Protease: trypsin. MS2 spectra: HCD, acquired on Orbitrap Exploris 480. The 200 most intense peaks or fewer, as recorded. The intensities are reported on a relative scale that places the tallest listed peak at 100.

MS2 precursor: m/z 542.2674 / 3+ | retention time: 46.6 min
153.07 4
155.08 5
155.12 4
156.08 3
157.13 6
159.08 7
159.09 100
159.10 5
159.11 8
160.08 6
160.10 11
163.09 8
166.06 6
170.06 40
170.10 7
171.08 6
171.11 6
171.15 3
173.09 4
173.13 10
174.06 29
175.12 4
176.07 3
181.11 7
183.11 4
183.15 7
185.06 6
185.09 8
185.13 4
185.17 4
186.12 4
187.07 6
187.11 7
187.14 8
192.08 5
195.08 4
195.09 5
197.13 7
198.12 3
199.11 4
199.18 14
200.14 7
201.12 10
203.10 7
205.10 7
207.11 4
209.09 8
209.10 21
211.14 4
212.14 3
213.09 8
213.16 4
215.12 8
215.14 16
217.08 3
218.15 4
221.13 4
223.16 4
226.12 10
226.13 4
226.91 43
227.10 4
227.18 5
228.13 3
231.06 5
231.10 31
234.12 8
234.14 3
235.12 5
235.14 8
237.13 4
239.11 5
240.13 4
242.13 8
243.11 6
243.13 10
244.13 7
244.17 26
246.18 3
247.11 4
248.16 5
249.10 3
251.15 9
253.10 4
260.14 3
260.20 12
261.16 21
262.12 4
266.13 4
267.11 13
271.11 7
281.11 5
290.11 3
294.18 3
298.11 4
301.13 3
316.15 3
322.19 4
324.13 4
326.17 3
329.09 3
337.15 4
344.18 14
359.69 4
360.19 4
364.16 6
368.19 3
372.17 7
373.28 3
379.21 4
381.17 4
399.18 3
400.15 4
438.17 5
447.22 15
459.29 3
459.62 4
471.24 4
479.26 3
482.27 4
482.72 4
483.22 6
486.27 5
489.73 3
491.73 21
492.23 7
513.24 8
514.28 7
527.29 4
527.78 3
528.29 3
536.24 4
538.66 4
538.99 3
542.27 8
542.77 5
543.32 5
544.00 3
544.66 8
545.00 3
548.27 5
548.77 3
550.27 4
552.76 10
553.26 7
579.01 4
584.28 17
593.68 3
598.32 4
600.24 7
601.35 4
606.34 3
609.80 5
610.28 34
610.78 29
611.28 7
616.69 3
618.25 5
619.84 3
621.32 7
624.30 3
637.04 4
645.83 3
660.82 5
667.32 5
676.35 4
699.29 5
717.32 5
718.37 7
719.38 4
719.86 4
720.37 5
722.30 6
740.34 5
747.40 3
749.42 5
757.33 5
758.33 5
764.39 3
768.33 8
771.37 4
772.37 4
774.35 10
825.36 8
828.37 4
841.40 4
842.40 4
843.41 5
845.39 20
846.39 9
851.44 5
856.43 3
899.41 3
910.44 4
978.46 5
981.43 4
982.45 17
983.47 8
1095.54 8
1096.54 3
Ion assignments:
imm. W 159.09
y2-17 244.13
a2 260.14
y2 261.16
internal IHA 322.19
internal HGE 324.13
internal TEI-18 326.17
internal TEI 344.18
internal HAW(+3.99) 399.18
internal HGEN 438.17
y4 447.22
y8-18(2+) 482.72
y8-17(2+) 483.22
y8(2+) 491.73
y8(2+) isotope 492.23
internal HAW(+3.99)H 536.24
y9(2+) 548.27
y9(2+) isotope 548.77
y5 584.28
y11-17(2+) 660.82
y12(2+) 719.86
y12(2+) isotope 720.37
y6-17 757.33
y6-17 isotope 758.33
y6 774.35
y7-17 828.37
y7 845.39
y7 isotope 846.39
b7 851.44
y8 982.45
y9 1095.54
y9 isotope 1096.54
Candidates, best first: {"WTEIIHAW(+3.99)HGENK": "90%"}
Mods: oxidation to kynurenine on W8; Chemical formula: C74H105N21O21; Explained intensity: 24%; Bond coverage: 8 of 12; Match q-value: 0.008; Order taken from the database: T2-I4, G10-E11, N12-K13